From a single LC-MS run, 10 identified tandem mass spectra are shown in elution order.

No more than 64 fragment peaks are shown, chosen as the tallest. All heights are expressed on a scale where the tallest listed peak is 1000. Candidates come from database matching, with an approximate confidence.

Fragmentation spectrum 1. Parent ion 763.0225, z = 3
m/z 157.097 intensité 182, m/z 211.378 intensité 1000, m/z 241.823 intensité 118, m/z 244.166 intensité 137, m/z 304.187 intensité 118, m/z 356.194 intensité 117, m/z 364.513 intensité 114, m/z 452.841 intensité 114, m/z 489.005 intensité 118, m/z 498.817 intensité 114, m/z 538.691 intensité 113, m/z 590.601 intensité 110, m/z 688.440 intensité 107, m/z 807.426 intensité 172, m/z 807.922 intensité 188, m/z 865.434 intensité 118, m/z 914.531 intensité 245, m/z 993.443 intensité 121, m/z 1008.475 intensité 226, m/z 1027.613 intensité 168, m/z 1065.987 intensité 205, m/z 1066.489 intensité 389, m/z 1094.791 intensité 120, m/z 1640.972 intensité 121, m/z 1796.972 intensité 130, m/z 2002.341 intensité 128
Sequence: GVDGDN[Deamidated]DADDGDLLSTEKPKPK (confidence 90%)
Identified fragments:
157.10  b2
244.17  y2
807.43  y15^2
807.92  y15^2 iso1
914.53  y8
1008.48  y19^2
1027.61  y9
1065.99  y20^2
1066.49  y20^2 iso1

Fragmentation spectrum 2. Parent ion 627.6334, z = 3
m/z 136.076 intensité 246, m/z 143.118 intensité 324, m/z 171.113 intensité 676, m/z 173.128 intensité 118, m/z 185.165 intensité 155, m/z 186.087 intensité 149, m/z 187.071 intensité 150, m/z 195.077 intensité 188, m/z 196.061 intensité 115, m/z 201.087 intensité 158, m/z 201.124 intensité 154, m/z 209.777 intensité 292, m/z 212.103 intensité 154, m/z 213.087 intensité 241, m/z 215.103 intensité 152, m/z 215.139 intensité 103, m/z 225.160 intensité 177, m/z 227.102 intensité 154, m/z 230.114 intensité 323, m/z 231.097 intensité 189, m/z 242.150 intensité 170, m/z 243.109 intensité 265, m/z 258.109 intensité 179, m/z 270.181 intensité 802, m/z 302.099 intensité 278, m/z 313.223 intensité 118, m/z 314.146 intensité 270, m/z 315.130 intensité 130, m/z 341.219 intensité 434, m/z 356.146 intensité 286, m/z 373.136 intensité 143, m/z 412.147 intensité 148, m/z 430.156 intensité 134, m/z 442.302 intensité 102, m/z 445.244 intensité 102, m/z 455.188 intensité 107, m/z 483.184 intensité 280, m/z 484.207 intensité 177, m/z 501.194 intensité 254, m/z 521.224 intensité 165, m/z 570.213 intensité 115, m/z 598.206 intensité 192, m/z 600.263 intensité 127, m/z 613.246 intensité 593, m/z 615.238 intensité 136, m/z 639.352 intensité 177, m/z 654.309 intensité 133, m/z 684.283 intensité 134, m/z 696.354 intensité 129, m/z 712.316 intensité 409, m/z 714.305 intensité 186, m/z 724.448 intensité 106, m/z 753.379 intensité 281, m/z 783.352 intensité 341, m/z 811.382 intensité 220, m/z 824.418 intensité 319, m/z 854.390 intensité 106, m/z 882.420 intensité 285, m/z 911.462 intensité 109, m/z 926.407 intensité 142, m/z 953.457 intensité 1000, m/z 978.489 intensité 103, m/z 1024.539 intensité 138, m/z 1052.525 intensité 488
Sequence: VAVAPEEGAEVVN[Deamidated]GEAGANP (confidence 85%)
Identified fragments:
143.12  a2
171.11  b2
212.10  y2-H2O
213.09  y2-NH3
230.11  y2
242.15  int. AVA
243.11  int. GAN
258.11  int. EGA
270.18  b3
302.10  int. N[Deamidated]GE
313.22  a4
314.15  int. AGAN
315.13  int. GEAG
341.22  b4
356.15  int. PEE
373.14  int. N[Deamidated]GEA
484.21  int. PEEGA
613.25  int. PEEGAE
696.35  b7
753.38  b8
824.42  b9
953.46  b10
1052.53  b11

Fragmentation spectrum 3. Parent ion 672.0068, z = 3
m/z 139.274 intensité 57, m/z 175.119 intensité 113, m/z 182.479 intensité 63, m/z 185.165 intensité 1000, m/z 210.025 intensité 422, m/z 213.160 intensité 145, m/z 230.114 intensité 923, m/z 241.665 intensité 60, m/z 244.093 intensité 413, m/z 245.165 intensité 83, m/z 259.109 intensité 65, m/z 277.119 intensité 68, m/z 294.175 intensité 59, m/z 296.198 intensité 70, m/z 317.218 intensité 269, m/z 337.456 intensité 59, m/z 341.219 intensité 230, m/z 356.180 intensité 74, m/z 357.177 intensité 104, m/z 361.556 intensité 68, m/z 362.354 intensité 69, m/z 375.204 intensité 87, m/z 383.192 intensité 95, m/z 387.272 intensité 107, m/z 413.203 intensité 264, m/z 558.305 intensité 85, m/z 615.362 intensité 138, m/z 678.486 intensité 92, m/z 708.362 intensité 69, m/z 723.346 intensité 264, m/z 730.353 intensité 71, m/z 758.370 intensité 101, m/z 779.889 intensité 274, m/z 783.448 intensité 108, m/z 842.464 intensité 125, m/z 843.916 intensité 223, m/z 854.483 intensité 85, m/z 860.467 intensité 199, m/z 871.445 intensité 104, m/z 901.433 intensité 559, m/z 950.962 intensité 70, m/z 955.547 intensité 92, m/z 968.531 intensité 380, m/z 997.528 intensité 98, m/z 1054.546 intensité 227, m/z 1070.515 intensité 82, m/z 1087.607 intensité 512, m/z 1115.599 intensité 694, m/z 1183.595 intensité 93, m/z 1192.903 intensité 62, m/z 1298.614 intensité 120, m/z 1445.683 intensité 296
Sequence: LVN[Deamidated]GAIFDEGHNEMVLVR (confidence 90%)
Identified fragments:
175.12  y1
185.17  a2
213.16  b2
244.09  int. N[Deamidated]GA
357.18  int. N[Deamidated]GAI
387.27  y3
723.35  y12^2
779.89  y13^2
842.46  y7-H2O
843.92  y15^2
860.47  y7
901.43  y16^2
950.96  y17^2
997.53  y8
1054.55  y9
1183.60  y10
1298.61  y11
1445.68  y12

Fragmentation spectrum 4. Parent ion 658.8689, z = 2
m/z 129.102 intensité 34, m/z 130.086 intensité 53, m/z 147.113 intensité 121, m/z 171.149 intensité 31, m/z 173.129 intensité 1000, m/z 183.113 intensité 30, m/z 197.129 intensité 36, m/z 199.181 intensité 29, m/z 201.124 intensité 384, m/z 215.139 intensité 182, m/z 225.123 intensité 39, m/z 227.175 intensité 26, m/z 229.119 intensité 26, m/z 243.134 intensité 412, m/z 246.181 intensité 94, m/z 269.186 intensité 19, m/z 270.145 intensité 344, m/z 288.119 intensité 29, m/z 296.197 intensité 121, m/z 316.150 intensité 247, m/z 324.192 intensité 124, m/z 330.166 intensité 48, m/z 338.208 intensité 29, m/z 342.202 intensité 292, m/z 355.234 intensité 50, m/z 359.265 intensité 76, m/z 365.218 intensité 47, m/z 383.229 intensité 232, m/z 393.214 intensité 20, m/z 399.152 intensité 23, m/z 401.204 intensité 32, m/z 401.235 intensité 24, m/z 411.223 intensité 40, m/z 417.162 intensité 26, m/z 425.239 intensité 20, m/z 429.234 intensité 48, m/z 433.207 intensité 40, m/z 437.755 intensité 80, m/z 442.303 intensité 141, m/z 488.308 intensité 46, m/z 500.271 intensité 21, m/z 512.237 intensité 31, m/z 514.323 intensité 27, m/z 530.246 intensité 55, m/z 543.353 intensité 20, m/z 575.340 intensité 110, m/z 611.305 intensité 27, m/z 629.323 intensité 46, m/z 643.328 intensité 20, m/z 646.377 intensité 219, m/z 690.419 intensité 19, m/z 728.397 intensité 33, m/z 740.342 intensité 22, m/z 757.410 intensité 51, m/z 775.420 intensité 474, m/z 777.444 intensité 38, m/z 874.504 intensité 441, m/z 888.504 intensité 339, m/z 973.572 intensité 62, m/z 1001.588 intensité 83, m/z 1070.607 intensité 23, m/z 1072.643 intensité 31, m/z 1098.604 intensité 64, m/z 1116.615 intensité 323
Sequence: SLS[Formyl]LLEASELVK (confidence 90%)
Identified fragments:
129.10  y1-H2O
130.09  y1-NH3
147.11  y1
173.13  a2
183.11  b2-H2O
199.18  int. LL-CO
201.12  b2
215.14  int. LE-CO
225.12  int. LE-H2O
227.18  int. LL
229.12  int. LS[Formyl]
243.13  int. LE
246.18  y2
288.12  int. EAS
316.15  b3
324.19  int. LS[Formyl]L-H2O
330.17  int. SEL
342.20  int. LS[Formyl]L
359.27  y3
401.20  int. LEAS
411.22  b4-H2O
417.16  int. EASE
429.23  b4
488.31  y4
575.34  y5
646.38  y6
757.41  y7-H2O
775.42  y7
888.50  y8
1001.59  y9
1098.60  y10-H2O
1116.62  y10

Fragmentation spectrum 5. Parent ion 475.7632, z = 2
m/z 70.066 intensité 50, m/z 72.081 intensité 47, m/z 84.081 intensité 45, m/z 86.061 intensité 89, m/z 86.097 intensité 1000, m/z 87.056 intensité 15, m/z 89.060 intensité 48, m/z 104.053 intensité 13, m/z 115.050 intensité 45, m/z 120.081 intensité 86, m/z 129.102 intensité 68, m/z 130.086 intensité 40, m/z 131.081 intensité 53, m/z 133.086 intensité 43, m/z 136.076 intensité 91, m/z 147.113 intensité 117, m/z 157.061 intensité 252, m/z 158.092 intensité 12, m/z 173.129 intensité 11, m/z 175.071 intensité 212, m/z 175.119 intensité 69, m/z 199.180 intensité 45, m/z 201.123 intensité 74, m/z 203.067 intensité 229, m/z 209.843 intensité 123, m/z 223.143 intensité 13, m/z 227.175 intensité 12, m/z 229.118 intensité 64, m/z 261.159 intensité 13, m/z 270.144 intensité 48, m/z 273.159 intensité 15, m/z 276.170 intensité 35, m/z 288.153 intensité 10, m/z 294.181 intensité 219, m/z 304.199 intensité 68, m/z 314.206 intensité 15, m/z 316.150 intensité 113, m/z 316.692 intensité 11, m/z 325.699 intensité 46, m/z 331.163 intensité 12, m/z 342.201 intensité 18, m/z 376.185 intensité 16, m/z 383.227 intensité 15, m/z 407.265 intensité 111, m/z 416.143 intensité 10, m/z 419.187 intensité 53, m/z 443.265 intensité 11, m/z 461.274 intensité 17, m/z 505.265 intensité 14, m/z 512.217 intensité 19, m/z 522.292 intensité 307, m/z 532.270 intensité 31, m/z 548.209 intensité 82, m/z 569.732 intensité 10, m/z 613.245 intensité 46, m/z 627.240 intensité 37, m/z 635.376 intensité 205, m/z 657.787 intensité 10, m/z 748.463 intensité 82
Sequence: SDLLN[Deamidated]LFK (confidence 99%)
Identified fragments:
84.08  immonium K-NH3
86.10  immonium L/I
120.08  immonium F
129.10  y1-H2O
130.09  y1-NH3
147.11  y1
175.07  a2
199.18  int. LL-CO
201.12  int. DL-CO
203.07  b2
227.18  int. LL
229.12  int. DL
261.16  int. LF
276.17  y2-H2O
288.15  a3
294.18  y2
316.15  b3
342.20  int. DLL
376.19  int. N[Deamidated]LF
407.27  y3
505.27  y4-NH3
522.29  y4
635.38  y5
748.46  y6

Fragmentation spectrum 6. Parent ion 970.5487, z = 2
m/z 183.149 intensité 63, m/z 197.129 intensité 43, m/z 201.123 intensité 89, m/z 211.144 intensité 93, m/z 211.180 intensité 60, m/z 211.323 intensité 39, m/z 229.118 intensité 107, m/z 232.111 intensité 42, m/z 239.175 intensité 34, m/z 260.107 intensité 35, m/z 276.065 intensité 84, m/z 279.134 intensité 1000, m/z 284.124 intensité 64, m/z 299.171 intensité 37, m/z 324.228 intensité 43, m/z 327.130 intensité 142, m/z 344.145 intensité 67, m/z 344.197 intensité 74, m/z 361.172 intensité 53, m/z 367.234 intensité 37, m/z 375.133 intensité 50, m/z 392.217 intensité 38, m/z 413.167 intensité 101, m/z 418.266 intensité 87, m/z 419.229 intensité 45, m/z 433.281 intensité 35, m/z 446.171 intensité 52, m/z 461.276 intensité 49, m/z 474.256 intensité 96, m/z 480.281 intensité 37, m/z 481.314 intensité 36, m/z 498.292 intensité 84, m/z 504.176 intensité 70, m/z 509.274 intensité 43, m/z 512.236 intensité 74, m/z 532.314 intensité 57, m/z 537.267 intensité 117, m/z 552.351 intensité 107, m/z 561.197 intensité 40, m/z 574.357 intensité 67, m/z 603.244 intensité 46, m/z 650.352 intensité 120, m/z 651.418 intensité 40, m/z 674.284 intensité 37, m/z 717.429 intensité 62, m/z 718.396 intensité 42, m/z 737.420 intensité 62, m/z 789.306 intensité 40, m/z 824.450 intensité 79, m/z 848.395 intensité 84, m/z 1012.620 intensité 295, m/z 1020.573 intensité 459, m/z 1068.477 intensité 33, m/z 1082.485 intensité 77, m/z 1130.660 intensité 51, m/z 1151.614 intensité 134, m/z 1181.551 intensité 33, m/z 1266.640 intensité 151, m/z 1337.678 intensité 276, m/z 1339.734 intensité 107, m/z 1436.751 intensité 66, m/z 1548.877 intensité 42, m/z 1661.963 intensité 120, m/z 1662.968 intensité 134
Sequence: ITFVAGKPVVPNDPIIPY (confidence 90%)
Identified fragments:
197.13  b2-H2O
279.13  y2
324.23  int. PII
327.13  int. PND
344.20  b3-H2O
392.22  y3
419.23  int. TFVA
433.28  a4
461.28  b4
532.31  b5
537.27  int. PNDPI
650.35  int. PNDPII
717.43  b7
718.40  b14^2
1012.62  b10
1548.88  b15
1661.96  b16
1662.97  b16 iso1

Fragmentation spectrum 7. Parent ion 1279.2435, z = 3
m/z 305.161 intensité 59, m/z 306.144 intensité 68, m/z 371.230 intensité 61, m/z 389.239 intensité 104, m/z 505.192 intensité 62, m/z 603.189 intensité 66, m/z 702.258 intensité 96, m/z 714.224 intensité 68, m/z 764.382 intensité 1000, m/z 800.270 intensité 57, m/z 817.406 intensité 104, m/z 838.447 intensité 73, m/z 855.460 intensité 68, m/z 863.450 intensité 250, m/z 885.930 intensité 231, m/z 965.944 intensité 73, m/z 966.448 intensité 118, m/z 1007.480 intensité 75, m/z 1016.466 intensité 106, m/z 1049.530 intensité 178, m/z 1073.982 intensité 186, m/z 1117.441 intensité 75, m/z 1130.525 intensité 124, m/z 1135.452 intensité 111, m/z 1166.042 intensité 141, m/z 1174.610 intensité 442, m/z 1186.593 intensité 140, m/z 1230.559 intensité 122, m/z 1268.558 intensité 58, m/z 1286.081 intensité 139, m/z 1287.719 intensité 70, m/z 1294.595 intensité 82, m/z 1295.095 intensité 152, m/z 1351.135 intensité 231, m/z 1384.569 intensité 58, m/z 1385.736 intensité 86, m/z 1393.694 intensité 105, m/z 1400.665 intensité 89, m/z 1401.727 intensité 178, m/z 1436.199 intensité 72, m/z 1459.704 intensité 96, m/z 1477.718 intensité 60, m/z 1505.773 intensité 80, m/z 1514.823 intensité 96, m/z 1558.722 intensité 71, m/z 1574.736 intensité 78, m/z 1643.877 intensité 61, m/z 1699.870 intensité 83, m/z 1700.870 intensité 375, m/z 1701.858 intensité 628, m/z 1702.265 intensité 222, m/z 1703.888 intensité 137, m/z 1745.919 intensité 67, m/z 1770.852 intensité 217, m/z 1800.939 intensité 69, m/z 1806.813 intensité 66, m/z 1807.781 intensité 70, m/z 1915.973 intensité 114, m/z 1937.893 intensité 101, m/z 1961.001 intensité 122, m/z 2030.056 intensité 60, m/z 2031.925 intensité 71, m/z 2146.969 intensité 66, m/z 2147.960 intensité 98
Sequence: AFSQN[Deamidated]GDDEAVIQEAIDTC[Carbamidomethyl]PVDC[Carbamidomethyl]IHWVPYDELK (confidence 95%)
Identified fragments:
306.14  b3
371.23  y3-H2O
389.24  y3
505.19  int. PYDE
764.38  y6
863.45  y7
885.93  y14^2
965.94  y15^2
966.45  y15^2 iso1
1016.47  y16^2
1049.53  y8
1073.98  y17^2
1117.44  b11-H2O
1130.53  y18^2
1135.45  b11
1166.04  y19^2
1186.59  y9
1230.56  y20^2
1286.08  y21-NH3^2
1294.60  y21^2
1295.10  y21^2 iso1
1351.14  y22^2
1400.67  y23^2
1436.20  y24^2
1459.70  y11
1574.74  y12
1770.85  y14
2031.93  y16
2146.97  y17
2147.96  y17 iso1

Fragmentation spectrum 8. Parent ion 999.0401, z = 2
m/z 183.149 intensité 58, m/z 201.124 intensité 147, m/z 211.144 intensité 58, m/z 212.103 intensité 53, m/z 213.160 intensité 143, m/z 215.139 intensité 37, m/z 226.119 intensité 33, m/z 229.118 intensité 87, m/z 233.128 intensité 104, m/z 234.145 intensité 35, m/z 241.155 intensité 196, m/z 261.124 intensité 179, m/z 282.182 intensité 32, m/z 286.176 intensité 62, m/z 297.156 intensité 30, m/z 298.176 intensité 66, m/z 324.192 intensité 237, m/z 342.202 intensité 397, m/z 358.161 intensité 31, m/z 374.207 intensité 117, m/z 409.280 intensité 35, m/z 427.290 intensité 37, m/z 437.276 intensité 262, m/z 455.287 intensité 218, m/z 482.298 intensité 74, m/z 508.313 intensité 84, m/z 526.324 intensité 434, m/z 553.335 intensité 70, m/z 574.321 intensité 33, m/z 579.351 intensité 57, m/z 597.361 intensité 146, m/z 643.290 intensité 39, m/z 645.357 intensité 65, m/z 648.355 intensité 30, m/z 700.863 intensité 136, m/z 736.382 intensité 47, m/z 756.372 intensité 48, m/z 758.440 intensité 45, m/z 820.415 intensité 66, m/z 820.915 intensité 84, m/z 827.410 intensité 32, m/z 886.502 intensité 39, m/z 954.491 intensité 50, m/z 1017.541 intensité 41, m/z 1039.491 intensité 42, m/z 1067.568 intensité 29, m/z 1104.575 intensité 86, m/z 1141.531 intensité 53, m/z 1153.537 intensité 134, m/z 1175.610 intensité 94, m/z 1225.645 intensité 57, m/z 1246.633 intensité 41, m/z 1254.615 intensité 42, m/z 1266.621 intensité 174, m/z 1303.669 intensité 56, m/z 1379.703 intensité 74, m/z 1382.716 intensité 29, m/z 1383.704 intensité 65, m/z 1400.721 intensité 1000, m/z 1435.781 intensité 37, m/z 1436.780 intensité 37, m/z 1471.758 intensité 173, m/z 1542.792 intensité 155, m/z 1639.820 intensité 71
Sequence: [Delta:H(2)C(2)]-TLTIAAPGAASMQLAENALK (confidence 85%)
Identified fragments:
213.16  a2
215.14  int. LT
226.12  int. APG
241.16  b2
286.18  int. TIA
297.16  int. AAPG
324.19  b3-H2O
342.20  b3
427.29  a4
437.28  b4-H2O
455.29  b4
508.31  b5-H2O
526.32  b5
574.32  y5
579.35  b6-H2O
597.36  b6
645.36  y6
700.86  y14^2
736.38  y15^2
758.44  y7
886.50  y8
1017.54  y9
1104.58  y10
1175.61  y11
1303.67  y13
1382.72  y14-H2O
1383.70  y14-NH3
1400.72  y14
1471.76  y15
1542.79  y16

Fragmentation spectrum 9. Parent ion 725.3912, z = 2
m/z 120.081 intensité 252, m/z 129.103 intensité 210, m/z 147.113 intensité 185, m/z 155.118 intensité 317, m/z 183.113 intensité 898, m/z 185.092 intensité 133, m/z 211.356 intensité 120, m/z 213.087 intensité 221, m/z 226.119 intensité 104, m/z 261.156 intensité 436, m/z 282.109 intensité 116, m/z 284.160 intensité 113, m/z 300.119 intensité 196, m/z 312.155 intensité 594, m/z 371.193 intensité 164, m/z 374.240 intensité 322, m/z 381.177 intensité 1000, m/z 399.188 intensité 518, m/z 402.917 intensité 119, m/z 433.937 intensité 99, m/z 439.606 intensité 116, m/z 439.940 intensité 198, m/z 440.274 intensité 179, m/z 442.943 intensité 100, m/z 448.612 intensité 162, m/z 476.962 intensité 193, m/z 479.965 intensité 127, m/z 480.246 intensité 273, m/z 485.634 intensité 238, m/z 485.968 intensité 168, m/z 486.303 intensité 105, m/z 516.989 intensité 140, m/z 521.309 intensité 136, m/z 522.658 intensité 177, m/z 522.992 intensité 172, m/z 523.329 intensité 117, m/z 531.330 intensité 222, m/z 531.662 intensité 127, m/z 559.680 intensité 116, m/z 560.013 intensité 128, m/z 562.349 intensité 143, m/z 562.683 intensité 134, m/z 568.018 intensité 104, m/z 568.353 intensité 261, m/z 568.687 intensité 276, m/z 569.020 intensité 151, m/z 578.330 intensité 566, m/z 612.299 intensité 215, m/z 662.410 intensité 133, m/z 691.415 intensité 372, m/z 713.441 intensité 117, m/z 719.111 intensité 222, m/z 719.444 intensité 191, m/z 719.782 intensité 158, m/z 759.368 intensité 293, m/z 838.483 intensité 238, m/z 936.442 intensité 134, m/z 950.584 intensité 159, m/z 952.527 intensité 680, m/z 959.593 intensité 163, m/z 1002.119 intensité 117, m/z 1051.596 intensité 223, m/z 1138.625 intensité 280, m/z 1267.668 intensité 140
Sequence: [Delta:H(2)C(2)]-VGESVNFLGFLNK (confidence 90%)
Identified fragments:
120.08  immonium F
129.10  y1-H2O
147.11  y1
155.12  a2
183.11  b2
261.16  y2
284.16  a3
312.16  b3
371.19  a4
374.24  y3
381.18  b4-H2O
399.19  b4
480.25  b5-H2O
521.31  y4
578.33  y5
612.30  b6
691.42  y6
759.37  b7
838.48  y7
952.53  y8
1051.60  y9
1138.63  y10
1267.67  y11

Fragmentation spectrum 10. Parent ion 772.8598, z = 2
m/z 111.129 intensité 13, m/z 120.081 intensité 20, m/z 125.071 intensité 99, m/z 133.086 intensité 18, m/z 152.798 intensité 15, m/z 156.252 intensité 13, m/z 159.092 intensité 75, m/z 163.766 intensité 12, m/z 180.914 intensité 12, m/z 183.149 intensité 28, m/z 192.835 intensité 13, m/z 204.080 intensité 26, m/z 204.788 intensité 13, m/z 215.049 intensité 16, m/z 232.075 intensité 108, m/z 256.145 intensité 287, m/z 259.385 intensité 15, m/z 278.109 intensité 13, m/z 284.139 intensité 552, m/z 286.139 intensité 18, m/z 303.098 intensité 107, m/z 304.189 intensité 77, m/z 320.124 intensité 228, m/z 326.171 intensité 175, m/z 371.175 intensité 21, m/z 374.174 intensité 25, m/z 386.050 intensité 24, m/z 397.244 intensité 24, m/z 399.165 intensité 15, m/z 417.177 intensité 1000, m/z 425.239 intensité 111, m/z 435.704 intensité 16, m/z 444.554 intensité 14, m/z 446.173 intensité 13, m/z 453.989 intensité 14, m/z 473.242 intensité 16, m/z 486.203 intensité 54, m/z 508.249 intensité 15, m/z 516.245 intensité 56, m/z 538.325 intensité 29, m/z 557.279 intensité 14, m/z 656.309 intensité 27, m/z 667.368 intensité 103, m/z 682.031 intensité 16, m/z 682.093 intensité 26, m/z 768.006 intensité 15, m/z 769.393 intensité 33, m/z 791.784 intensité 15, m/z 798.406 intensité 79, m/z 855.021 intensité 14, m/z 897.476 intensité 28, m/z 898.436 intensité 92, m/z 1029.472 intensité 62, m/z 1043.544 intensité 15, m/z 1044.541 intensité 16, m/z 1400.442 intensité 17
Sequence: AC[Carbamidomethyl]PLDVLEMVPWD (confidence 99%)
Identified fragments:
159.09  immonium W
204.08  a2
232.08  b2
256.15  int. PW-CO
284.14  int. PW
320.12  y2
326.17  int. PLD
371.18  int. C[Carbamidomethyl]PL
374.17  int. LEM
399.17  y3-H2O
417.18  y3
425.24  int. PLDV
473.24  int. VLEM
486.20  int. C[Carbamidomethyl]PLD
516.25  y4
538.33  int. PLDVL
656.31  b6
667.37  int. PLDVLE
769.39  b7
898.44  b8
1029.47  b9

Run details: The biological source of the sample is Synechocystis sp. PCC 6803 substr. GT-I. Conditions of this sample: strain: PCC 6803 substrain GT-I; material: cells; medium: BG-11; setting: turbidostat photobioreactor, artificial day-night light regime, 7% CO2. Digested with trypsin. The spectra come from Q Exactive HF, and fragmentation was by HCD.